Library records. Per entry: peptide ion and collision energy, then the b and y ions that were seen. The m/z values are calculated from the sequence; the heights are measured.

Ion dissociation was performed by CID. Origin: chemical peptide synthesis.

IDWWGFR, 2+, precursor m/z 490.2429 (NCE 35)
175.12 3 y1+
229.12 32 b2+
283.15 1 y4++
322.19 7 y2+
376.19 48 y5++
379.21 60 y3+
415.20 22 b3+
433.70 1 y6++
565.29 50 y4+
601.28 15 b4+
658.30 3 b5+
751.37 100 y5+
805.37 2 b6+
866.39 23 y6+

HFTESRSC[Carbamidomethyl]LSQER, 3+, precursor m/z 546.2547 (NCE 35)
175.12 2 y1+
216.61 1 y3++
258.12 2 b4++
260.13 1 y4++
285.13 18 b2+
304.16 1 y2+
379.68 1 b6++
386.18 1 b3+
423.20 2 b7++
432.22 4 y3+
503.21 2 b8++
515.22 11 b4+
518.25 3 y8++
519.25 4 y4+
559.76 1 b9++
561.77 36 y9++
602.26 1 b5+
603.27 1 b10++
626.29 6 y10++
632.34 1 y5+
676.81 100 y11++
731.82 7 b12++
750.35 82 y12++
758.36 1 b6+
792.37 1 y6+
845.39 4 b7+
879.40 1 y7+
1005.42 1 b8+
1205.54 1 b10+

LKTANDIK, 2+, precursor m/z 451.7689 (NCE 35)
147.11 4 y1+
242.19 26 b2+
245.14 2 y4++
260.20 48 y2+
322.17 4 b6++
331.18 9 y6++
343.23 6 b3+
375.22 11 y3+
395.23 22 y7++
414.27 13 b4+
489.27 5 y4+
528.31 3 b5+
560.30 16 y5+
643.34 85 b6+
661.35 100 y6+
756.43 10 b7+
789.45 4 y7+